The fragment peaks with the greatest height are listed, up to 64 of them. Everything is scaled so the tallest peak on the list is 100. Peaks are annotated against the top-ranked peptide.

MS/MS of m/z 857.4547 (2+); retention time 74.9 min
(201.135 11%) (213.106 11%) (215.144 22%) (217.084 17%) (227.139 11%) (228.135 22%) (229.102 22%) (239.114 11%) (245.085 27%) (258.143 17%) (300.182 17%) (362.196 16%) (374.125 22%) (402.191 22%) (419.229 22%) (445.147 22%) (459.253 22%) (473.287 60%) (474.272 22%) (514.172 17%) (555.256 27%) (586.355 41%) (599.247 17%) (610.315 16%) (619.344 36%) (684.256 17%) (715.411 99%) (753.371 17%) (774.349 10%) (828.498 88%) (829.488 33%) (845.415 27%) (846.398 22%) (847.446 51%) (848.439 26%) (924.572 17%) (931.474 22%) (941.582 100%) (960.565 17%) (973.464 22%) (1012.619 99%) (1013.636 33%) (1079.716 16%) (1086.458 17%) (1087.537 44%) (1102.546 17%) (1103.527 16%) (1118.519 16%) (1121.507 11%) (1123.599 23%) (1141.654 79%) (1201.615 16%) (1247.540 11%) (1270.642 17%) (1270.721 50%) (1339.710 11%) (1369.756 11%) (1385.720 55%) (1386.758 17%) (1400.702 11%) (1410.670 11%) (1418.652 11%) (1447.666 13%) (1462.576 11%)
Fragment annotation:
b3 228.135
y4 473.287
y6 715.411
y7 828.498
precursor-H2O^2+ 848.439
y8 941.582
y9 1012.619
y10 1141.654
y11 1270.721
y12 1385.720
Peptide: GLGTDEEAIIEILANR (99%)
PTMs: none
Calculated monoisotopic mass: 1712.8945 Da
Error: +0.2 ppm
Explained intensity: 39%
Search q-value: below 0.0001
Source protein: Annexin (anxa13l, A0A060XIY2)
Residues the ladder does not order: G1-G3, E11-I12, L13-R16

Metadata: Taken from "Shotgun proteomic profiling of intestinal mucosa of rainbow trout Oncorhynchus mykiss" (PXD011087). The sample under study is from Oncorhynchus mykiss. Cleavage enzyme: trypsin. MS used: TripleTOF 5600.